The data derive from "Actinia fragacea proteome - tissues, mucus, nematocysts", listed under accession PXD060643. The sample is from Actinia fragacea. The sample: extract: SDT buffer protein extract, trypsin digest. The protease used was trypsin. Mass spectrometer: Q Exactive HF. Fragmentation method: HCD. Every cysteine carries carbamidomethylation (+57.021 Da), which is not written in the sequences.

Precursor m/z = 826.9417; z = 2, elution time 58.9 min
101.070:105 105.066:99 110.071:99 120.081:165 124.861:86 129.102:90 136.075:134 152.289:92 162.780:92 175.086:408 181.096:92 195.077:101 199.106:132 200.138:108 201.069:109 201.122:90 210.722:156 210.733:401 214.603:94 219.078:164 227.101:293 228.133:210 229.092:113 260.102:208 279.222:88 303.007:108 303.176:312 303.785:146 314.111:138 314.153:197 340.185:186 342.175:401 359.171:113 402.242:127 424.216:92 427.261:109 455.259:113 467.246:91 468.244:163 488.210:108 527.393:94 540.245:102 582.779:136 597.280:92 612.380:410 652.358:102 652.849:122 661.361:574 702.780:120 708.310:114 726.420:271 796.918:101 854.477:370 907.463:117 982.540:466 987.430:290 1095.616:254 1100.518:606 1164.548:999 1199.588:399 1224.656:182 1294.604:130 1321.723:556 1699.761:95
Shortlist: {"MSLPELQQNPLVQR": "near certain, 99%"}
Modified residues: none
Theoretical neutral mass: 1651.8716 Da
Mass error: -1.6 ppm
Bond coverage: 10 of 13
Cleavage: one end was not made by the enzyme
Marked peaks:
mz,ion
101.070,Q immonium
201.069,b2-H2O
219.078,b2
303.176,y2
314.153,b3-H2O
340.185,internal LPE
402.242,y3
468.244,internal PELQ
540.245,b5-H2O
612.380,y5
652.358,y11-H2O^2
652.849,y11-NH3^2
661.361,y11^2
726.420,y6
854.477,y7
982.540,y8
1095.616,y9
1224.656,y10
1321.723,y11